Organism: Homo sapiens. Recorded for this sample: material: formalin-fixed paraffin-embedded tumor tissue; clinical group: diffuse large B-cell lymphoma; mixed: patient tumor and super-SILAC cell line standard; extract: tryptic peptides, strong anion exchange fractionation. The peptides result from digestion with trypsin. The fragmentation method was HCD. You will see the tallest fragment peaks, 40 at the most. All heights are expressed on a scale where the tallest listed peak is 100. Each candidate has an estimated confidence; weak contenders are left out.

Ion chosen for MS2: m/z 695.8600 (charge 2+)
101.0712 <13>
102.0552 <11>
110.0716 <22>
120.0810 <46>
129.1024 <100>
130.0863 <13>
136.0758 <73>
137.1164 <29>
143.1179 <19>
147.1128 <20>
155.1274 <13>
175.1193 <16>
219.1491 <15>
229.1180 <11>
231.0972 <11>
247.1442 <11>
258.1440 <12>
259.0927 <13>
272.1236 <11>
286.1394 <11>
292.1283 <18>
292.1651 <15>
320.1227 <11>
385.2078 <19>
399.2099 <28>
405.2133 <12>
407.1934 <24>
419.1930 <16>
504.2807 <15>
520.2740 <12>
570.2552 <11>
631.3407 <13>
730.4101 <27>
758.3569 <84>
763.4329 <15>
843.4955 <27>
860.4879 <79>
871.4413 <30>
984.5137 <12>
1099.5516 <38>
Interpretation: YKDILPFDHSR
Estimated confidence: leaning
Next best: YKN(+0.98)ILPFDHSR (doubtful)
Marked peaks (first sequence): 175.12 = y1, 399.21 = y3, 758.36 = y6, 871.44 = y7, 984.51 = y8, 1099.55 = y9, 292.17 = b2, 407.19 = b3, 520.27 = b4, 730.41 = b6, 229.12 = int DI, 110.07 = imm. H, 120.08 = imm. F, 136.08 = imm. Y